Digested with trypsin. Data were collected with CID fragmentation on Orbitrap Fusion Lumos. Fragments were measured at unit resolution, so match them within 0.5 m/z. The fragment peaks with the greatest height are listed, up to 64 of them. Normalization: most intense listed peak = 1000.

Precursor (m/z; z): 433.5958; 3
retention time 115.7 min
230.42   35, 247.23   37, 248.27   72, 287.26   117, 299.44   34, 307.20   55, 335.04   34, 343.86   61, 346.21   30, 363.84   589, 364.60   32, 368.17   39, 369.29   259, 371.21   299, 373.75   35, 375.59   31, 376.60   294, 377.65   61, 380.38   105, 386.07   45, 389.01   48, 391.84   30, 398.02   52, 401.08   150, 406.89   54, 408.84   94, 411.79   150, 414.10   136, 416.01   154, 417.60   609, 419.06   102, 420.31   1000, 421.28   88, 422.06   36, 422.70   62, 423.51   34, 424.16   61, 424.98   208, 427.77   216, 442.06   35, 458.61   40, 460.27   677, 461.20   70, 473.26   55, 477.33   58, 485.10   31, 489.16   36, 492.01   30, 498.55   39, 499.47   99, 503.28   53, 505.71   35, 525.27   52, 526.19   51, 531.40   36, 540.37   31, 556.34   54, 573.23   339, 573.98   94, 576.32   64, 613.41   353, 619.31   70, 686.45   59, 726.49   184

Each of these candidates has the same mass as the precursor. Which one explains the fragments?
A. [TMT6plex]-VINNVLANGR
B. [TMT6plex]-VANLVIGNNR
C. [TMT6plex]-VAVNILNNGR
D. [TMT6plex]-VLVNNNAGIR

Option C. For the b and y ions, the match counts are 4 for A, 5 for B, 11 for C and 2 for D.

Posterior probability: 99%
Ions assigned: y3 at 346.21; y4 at 460.27; y5 at 573.23; y5++ at 287.26; y6 at 686.45; y7++ at 401.08; b3 at 499.47; b4 at 613.41; b5 at 726.49; b5++ at 363.84; b6++ at 420.31; parent-H2O+++ at 427.77; y4 isotope at 461.20